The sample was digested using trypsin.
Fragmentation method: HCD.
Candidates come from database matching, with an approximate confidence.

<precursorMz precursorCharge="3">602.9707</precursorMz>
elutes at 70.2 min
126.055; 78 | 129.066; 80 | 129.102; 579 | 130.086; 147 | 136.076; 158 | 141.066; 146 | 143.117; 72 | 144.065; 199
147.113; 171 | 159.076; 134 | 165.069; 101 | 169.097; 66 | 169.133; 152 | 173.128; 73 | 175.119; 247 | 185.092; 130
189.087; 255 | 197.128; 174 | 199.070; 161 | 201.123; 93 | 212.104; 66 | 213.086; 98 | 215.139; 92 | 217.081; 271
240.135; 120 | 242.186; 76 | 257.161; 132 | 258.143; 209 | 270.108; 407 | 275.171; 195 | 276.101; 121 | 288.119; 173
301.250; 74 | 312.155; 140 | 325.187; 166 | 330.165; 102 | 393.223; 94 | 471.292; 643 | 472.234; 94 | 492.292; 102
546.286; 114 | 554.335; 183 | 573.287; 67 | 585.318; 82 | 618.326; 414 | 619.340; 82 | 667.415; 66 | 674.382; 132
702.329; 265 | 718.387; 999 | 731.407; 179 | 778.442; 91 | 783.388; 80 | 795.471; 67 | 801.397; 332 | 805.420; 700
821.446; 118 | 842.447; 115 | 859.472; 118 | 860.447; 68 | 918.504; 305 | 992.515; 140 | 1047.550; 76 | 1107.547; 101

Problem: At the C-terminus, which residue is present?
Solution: K (lysine).

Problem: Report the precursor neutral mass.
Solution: 1805.890 Da, found by subtracting 1.00728 from the m/z and multiplying the difference by 3.

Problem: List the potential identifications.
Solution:
#1 DTIKDEVM[Oxidation]QIM[Oxidation]PVQK	confident, 99%

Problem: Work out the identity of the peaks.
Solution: 129.102 = y1-H2O | 130.086 = y1-NH3 | 147.113 = y1 | 189.087 = a2 | 199.070 = b2-H2O | 217.081 = b2 | 257.161 = y2-H2O | 258.143 = y2-NH3 | 275.171 = y2 | 312.155 = b3-H2O | 325.187 = int PVQ | 330.165 = b3 | 471.292 = y4 | 573.287 = b5 | 618.326 = y5 | 667.415 = y6-CH4SO | 702.329 = b6 | 731.407 = y6 | 783.388 = b7-H2O | 795.471 = y7-CH4SO | 801.397 = b7 | 842.447 = y7-NH3 | 859.472 = y7
Another precursor seems to contribute: ASELSPEVFAR (2+), giving 159.076 = b2 | 175.119 = y1 | 288.119 = b3 | 393.223 = y3 | 492.292 = y4 | 718.387 = y6 | 805.420 = y7 | 918.504 = y8 | 1047.550 = y9